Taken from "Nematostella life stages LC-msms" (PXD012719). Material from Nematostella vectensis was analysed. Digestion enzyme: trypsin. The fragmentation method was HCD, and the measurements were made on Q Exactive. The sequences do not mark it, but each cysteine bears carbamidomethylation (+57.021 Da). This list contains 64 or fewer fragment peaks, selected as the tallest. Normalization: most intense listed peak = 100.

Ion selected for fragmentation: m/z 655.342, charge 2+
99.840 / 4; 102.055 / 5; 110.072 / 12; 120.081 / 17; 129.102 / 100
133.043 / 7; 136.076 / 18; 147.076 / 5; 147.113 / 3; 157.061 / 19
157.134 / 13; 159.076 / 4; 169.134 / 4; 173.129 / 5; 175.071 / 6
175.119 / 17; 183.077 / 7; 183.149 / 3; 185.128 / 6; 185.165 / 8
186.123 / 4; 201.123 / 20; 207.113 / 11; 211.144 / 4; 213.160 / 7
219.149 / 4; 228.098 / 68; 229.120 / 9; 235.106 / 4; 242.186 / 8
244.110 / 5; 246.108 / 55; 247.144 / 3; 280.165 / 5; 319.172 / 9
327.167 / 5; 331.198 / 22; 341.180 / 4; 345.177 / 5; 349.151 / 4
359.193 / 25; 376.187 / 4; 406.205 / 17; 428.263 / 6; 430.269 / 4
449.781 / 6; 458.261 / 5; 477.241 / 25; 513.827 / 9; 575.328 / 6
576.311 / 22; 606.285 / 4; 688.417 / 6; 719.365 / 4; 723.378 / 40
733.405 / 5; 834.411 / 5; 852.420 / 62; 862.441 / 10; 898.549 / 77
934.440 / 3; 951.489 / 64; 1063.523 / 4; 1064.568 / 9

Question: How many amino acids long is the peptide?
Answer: 13 residues in total.

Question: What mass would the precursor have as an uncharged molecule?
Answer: 1308.669 Da, i.e. (m/z − 1.00728) × 2.

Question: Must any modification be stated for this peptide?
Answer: No reportable modification.

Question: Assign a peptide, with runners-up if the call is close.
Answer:
  SSAIVEFVASGSR (firm)

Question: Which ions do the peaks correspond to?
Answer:
Imm-E 102.055
Imm-F 120.081
a2 147.076
b2-H2O 157.061
int. AI-CO 157.134
int. SA 159.076
b2 175.071
y1 175.119
int. AI 185.128
int. IV-CO 185.165
int. VE-CO 201.123
int. IV 213.160
int. FV-CO 219.149
b3-H2O 228.098
int. VE 229.120
b3 246.108
int. FV 247.144
y3 319.172
a4 331.198
b4-H2O 341.180
b4 359.193
int. VEF 376.187
y4 406.205
a5 430.269
b5 458.261
y5 477.241
y6 576.311
y7 723.378
y8-H2O 834.411
y8 852.420
y9 951.489
y10 1064.568

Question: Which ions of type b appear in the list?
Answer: b2, b3, b4 and b5.

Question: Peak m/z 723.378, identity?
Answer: The ion observed at m/z 723.378 is y7. It represents the last 7 residues (FVASGSR), charge 1+.

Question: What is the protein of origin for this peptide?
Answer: Staphylococcal nuclease domain-containing protein 1 (NEMVEDRAFT_v1g183195, A7RXU0), residues 516 to 528.